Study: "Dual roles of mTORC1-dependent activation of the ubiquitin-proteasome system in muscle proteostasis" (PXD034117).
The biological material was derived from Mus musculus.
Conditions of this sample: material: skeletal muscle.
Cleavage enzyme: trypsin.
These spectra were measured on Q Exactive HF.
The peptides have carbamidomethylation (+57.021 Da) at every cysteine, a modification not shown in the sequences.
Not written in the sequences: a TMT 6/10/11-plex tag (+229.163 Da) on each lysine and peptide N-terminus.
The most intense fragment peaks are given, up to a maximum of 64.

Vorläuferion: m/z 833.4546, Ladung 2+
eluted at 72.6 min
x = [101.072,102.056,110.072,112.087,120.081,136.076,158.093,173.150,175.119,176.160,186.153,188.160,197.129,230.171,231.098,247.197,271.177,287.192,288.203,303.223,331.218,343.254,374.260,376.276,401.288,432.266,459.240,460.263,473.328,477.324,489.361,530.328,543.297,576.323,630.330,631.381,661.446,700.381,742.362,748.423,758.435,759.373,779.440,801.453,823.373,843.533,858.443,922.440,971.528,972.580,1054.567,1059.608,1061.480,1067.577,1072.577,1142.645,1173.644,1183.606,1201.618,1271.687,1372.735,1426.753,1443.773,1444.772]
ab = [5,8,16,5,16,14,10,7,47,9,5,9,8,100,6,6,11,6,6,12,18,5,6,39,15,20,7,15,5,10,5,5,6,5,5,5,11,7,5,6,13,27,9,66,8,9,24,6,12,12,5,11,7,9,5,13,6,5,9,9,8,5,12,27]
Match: TEM(ox)SEVLTEILR [99%]
Modified residues: oxidation on M3
Formula: C68[13C]4H125N16[15N]O25S
Theoretical neutral mass: 1664.8858 Da
Mass error: +5.3 ppm
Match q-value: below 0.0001
Observed mass: 1664.895 Da
Order not shown by the fragments: none
Labelled peaks: 230.171 -> intact tag; 801.453 -> p-CH4SO++; 175.119 -> y1+; 759.373 -> b5-CH4SO+; 858.443 -> b6-CH4SO+; 432.266 -> a2+; 331.218 -> b1+; 401.288 -> y3+; 460.263 -> b2+; 1142.645 -> y10-CH4SO+; 303.223 -> a1+; 971.528 -> b7-CH4SO+; 972.580 -> y8+; 1059.608 -> y9+; 271.177 -> y2-NH3+; 158.093 -> y1-NH3+; 1201.618 -> b9-CH4SO+; 843.533 -> y7+; 1271.687 -> y11-CH4SO+; 823.373 -> b5+; 102.056 -> immonium E; 922.440 -> b6+; 543.297 -> b3-CH4SO+; 288.203 -> y2+; 112.087 -> immonium R-NH3; 631.381 -> y5+; 630.330 -> b4-CH4SO+; 530.328 -> y4+; 1072.577 -> b8-CH4SO+